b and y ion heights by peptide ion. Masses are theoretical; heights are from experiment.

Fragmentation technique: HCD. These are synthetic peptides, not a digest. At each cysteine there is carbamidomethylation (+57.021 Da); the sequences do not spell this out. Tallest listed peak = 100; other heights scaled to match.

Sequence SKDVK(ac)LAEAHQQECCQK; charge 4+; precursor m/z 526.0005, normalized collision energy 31
147.1128: 6 <y1>, 216.1343: 6 <b2>, 300.6712: 17 <b5(2+)>, 331.1612: 12 <b3>, 430.2296: 21 <b4>,
435.2020: 4 <y3>, 559.2293: 26 <y8(2+)>, 594.7479: 22 <y9(2+)>, 595.2327: 23 <y4>, 600.3351: 50 <b5>,
659.2692: 33 <y10(2+)>, 694.7877: 100 <y11(2+)>, 713.4192: 6 <b6>, 724.2753: 6 <y5>, 751.3298: 66 <y12(2+)>,
852.3339: 6 <y6>, 980.3925: 12 <y7>, 1117.4513: 7 <y8>

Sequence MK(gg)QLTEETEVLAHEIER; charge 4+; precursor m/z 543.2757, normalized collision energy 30
175.1190: 17 <y1>, 304.1616: 7 <y2>, 342.1772: 21 <y5(2+)>, 358.6916: 19 <b5(2+)>, 374.1856: 12 <b2>,
377.6957: 24 <y6(2+)>, 399.5472: 7 <y10(3+)>, 417.2456: 14 <y3>, 434.2378: 52 <y7(2+)>, 483.7720: 59 <y8(2+)>,
502.2442: 35 <b3>, 546.2882: 34 <y4>, 548.2933: 46 <y9(2+)>, 598.8171: 100 <y10(2+)>, 615.3283: 38 <b4>,
663.3384: 67 <y11(2+)>, 680.3516: 9 <y16(3+)>, 683.3471: 58 <y5>, 716.3760: 18 <b5>, 727.8597: 57 <y12(2+)>,
754.3842: 64 <y6>, 778.3835: 24 <y13(2+)>, 834.9256: 5 <y14(2+)>, 845.4186: 18 <b6>, 867.4683: 55 <y7>,
966.5367: 18 <y8>, 974.4612: 5 <b7>, 1095.5793: 6 <y9>, 1196.6270: 4 <y10>

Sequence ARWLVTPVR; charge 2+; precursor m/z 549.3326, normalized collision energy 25
175.1190: 100 <y1>, 228.1455: 35 <b2>, 371.2401: 10 <y3>, 412.7425: 7 <b7(2+)>, 472.2878: 18 <y4>,
527.3089: 74 <b4>, 571.3562: 24 <y5>, 626.3773: 16 <b5>, 684.4403: 18 <y6>, 727.4250: 30 <b6>,
870.5196: 58 <y7>, 923.5461: 64 <b8>

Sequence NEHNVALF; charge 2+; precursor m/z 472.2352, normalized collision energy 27
166.0863: 77 <y1>, 279.1703: 22 <y2>, 297.6352: 5 <b5(2+)>, 333.1537: 7 <b6(2+)>, 381.1517: 5 <b3>,
495.1946: 13 <b4>, 594.2631: 32 <b5>, 665.3002: 100 <b6>, 778.3842: 37 <b7>

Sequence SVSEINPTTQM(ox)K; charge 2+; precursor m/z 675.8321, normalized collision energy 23
147.1128: 4 <y1>, 187.1077: 27 <b2>, 274.1397: 9 <b3>, 294.1482: 7 <y2>, 361.1811: 1 <y6(2+)>,
403.1823: 32 <b4>, 418.2025: 2 <y7(2+)>, 422.2068: 6 <y3>, 474.7446: 8 <y8(2+)>, 516.2664: 24 <b5>,
523.2545: 9 <y4>, 539.2659: 3 <y9(2+)>, 582.7819: 49 <y10(2+)>, 624.3021: 5 <y5>, 630.3093: 19 <b6>,
632.3161: 1 <y11(2+)>, 721.3549: 100 <y6>, 828.4098: 2 <b8>, 835.3978: 91 <y7>, 929.4575: 1 <b9>,
948.4819: 28 <y8>, 1057.5160: 1 <b10>, 1077.5245: 8 <y9>, 1164.5565: 37 <y10>, 1204.5514: 2 <b11>

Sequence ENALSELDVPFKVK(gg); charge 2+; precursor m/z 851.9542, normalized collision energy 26
244.0928: 5 <b2>, 261.1557: 17 <y1>, 315.1299: 25 <b3>, 360.2242: 13 <y2>, 428.2140: 10 <b4>,
488.3191: 9 <y3>, 515.2460: 4 <b5>, 635.3875: 3 <y4>, 644.2886: 7 <b6>, 694.8928: 1 <y11(2+)>,
730.4114: 4 <y12(2+)>, 732.4403: 100 <y5>, 757.3727: 5 <b7>, 831.5087: 20 <y6>, 872.3996: 12 <b8>,
946.5356: 27 <y7>, 971.4680: 13 <b9>, 1059.6198: 16 <y8>, 1188.6624: 12 <y9>, 1275.6943: 26 <y10>,
1388.7784: 6 <y11>, 1442.7526: 6 <b13>, 1459.8156: 1 <y12>

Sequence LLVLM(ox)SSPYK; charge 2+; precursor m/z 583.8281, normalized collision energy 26
147.1128: 4 <y1>, 227.1754: 77 <b2>, 310.1761: 1 <y2>, 326.2438: 22 <b3>, 407.2289: 12 <y3>,
421.2098: 10 <y7(2+)>, 439.3279: 3 <b4>, 470.7440: 26 <y8(2+)>, 494.2609: 7 <y4>, 527.2861: 8 <y9(2+)>,
581.2930: 16 <y5>, 586.3633: 1 <b5>, 673.3953: 1 <b6>, 728.3284: 33 <y6>, 841.4124: 64 <y7>,
940.4808: 100 <y8>, 1053.5649: 10 <y9>